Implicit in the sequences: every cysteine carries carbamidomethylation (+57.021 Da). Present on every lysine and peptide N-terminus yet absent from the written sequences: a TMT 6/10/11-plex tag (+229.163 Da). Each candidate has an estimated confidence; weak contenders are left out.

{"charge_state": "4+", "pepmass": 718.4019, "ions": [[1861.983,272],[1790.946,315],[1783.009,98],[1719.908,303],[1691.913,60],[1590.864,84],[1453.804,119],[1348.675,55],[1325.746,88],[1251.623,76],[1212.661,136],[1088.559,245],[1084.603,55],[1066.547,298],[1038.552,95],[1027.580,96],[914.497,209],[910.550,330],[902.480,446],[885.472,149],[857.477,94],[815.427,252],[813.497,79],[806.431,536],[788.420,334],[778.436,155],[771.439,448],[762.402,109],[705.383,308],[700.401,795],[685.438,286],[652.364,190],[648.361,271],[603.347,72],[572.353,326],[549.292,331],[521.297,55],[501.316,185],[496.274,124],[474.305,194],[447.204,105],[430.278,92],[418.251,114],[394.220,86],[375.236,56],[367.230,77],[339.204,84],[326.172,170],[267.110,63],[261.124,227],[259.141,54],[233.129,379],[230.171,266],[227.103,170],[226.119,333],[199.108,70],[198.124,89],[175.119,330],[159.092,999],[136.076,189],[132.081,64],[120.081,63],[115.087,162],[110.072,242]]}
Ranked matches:
  HEVGYVLGQLQHEAAVPQLAAALAR (99%)
Modified residues: only the fixed ones
Theoretical neutral mass: 2869.5766 Da
Share of listed intensity explained: 46%
Bonds covered: 21 of 24
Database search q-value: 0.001
From protein: Deoxyhypusine hydroxylase (DOHH, Q9BU89)
Position in protein: 207-231
Species: Homo sapiens
Observed mass: 2869.578 Da
Ion assignments: y1 +R at 175.119, y4 +ALA at 430.278, y5 +A at 501.316, y6 +A at 572.353, y7 +L at 685.438, y8 +Q at 813.497, y9 +P at 910.550, b1 +H at 367.230, b2 +E at 496.274, b4 +VG at 652.364, b5 +Y at 815.427, b6 +V at 914.497, b7 +L at 1027.580, b8 +G at 1084.603, b9 +Q at 1212.661, b10 +L at 1325.746, b11 +Q at 1453.804, b12 +H at 1590.864, b13 +E at 1719.908, b14 +A at 1790.946, b15 +A at 1861.983, y14-H2O++ at 700.401, a13 at 1691.913, int. PQ-CO at 198.124, int. PQ at 226.119, int. HE at 267.110, int. PQL at 339.204, immonium H at 110.072, immonium Y at 136.076, tag ion at 230.171

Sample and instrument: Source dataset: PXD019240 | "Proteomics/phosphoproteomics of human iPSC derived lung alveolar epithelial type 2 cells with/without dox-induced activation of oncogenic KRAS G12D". The sample was obtained from Homo sapiens. Conditions of this sample: strain: iPSC line with NKX2-1 GFP and SFTPC tdTomato reporters; material: iPSC-derived alveolar epithelial type 2 cells; genotype: doxycycline-inducible KRAS G12D in AAVS1; extract: whole proteome; tmt mix: doxycycline vs vehicle. Cleaved with trypsin. These spectra were measured on Q Exactive HF-X. Charge deconvolution was applied to those fragments whose charge was readable.